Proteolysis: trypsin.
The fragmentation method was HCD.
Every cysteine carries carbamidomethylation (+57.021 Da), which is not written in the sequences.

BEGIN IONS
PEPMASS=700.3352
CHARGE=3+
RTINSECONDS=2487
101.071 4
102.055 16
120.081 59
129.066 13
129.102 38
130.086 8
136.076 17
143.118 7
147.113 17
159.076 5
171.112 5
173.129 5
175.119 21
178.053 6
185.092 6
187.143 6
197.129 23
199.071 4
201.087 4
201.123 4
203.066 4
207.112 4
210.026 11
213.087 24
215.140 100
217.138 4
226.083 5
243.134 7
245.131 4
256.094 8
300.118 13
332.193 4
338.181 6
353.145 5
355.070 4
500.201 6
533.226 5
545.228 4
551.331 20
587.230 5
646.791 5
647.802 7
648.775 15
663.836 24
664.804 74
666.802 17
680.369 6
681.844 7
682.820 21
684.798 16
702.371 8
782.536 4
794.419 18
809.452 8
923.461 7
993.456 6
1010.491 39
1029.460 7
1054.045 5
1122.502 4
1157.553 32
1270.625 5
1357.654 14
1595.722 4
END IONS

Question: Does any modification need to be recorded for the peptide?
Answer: No, there is none to report.

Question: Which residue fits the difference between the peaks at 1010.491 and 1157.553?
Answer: Difference 147.062, in line with phenylalanine (F) (residue mass 147.068).

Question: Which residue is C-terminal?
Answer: Residue: lysine (K).

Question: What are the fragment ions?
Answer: 147.113 is y1+ +K | 551.331 is y4+ +TFR | 680.369 is y5+ +E | 794.419 is y6+ +N | 923.461 is y7+ +E | 1010.491 is y8+ +S | 1157.553 is y9+ +F | 1270.625 is y10+ +L | 1357.654 is y11+ +S | 243.134 is b2+ +EI | 129.102 is y1-H2O+ | 130.086 is y1-NH3+ | 993.456 is y8-NH3+ | 102.055 is a1+ | 215.140 is a2+ | 159.076 is internal SA | 173.129 is internal SL-CO | 185.092 is internal PD-CO | 201.087 is internal AE | 201.123 is internal SL | 203.066 is internal DS | 213.087 is internal PD | 300.118 is internal PDS | 500.201 is internal PDSAE | 587.230 is internal PDSAES | 120.081 is Imm-F

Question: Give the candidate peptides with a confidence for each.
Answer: EIPDSAESLFSENETFRK (confidence 99%)

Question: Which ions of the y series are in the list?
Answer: y1, y4, y5, y6, y7, y8, y9, y10 and y11.

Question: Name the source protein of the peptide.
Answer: Dynein axonemal heavy chain 17 (DNAH17, Q9UFH2), residues 695 to 712.

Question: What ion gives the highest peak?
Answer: mz=215.140; ion=a2+; description=the first 2 residues (EI), charge 1+, minus CO

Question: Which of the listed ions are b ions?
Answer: b2.